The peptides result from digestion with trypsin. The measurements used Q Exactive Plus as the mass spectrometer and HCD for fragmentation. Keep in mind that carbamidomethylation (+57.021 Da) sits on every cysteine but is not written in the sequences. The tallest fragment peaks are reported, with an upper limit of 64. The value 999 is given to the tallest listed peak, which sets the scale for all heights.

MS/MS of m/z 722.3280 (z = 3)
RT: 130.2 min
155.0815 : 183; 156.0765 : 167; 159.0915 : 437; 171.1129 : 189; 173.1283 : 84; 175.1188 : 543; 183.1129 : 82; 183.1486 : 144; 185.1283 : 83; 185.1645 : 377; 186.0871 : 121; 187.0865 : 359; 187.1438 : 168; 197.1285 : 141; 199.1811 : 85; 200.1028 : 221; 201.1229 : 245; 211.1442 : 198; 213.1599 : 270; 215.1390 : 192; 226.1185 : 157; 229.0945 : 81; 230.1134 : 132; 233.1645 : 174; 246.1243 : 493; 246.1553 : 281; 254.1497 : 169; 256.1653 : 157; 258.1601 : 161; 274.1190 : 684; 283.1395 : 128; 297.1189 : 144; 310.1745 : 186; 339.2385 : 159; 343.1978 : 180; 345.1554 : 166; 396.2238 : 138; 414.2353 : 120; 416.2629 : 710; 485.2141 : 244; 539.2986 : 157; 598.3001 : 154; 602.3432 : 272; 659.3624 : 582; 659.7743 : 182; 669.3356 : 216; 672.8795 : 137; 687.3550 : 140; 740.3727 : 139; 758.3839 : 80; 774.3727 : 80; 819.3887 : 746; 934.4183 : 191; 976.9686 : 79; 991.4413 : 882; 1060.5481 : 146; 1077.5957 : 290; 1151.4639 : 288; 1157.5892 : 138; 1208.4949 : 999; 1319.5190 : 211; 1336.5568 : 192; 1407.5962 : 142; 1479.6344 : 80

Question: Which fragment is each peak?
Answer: y1+ +R (175.1188), y2+ +A (246.1553), y4+ +GL (416.2629), y5+ +W (602.3432), y6+ +G (659.3624), y7+ +C (819.3887), y8+ +D (934.4183), y9+ +G (991.4413), y10+ +C (1151.4639), y11+ +G (1208.4949), y12+ +Q (1336.5568), y13+ +A (1407.5962), b2+ +SW (274.1190), b3+ +A (345.1554), b7+ (687.3550), b8+ +A (758.3839), y12-NH3+ (1319.5190), y12-H2O++ (659.7743), b5-H2O+ (485.2141), b6-H2O+ (598.3001), b7-H2O+ (669.3356), b8-H2O+ (740.3727), a2+ (246.1243), internal GL (171.1129), internal AL (185.1283), internal QG (186.0871), internal AQ (200.1028), internal ASA (230.1134), internal ALA (256.1653), internal ASAL (343.1978), W immonium (159.0915)

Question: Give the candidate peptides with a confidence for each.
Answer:
* SWASALAAAQGCGDCGWGLAR - near certain

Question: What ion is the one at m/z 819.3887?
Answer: Ion y7+ is the peak at m/z 819.3887: the last 7 residues (CGWGLAR), charge 1+.

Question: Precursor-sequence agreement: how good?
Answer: By calculation the m/z is 722.3266, which means an error of +2.0 ppm.